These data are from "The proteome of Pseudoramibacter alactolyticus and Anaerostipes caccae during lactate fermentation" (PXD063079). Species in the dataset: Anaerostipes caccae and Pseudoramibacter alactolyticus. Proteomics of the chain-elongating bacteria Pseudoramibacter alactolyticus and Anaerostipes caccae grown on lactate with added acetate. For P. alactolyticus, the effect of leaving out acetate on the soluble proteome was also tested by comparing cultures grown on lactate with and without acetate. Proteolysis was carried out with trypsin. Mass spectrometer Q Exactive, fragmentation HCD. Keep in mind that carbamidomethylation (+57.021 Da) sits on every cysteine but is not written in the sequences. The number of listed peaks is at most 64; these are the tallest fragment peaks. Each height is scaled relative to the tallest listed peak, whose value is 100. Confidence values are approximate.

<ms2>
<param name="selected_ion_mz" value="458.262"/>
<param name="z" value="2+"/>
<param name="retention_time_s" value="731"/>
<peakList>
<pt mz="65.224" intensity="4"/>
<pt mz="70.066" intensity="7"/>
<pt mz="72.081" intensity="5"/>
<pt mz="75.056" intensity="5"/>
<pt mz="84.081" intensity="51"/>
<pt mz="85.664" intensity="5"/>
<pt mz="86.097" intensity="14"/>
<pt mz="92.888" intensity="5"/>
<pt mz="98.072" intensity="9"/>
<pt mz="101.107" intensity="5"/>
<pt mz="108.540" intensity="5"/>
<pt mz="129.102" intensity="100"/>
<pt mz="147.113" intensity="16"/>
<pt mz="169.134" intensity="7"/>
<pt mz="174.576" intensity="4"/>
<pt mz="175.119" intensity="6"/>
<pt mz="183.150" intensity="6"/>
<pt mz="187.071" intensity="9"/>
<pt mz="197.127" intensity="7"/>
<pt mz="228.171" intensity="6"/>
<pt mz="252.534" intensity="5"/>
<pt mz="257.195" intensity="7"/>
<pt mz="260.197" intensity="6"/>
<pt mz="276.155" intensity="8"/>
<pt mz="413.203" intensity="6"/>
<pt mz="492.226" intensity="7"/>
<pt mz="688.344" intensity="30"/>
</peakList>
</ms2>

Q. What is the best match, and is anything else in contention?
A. KVPVTDEK
Match probability: 99%

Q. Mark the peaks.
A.
129.102	y1-H2O
84.081	K-NH3 immonium
688.344	y6
147.113	y1
276.155	y2
70.066	P immonium
492.226	y4
413.203	int PVTD
228.171	b2
72.081	V immonium
101.107	a1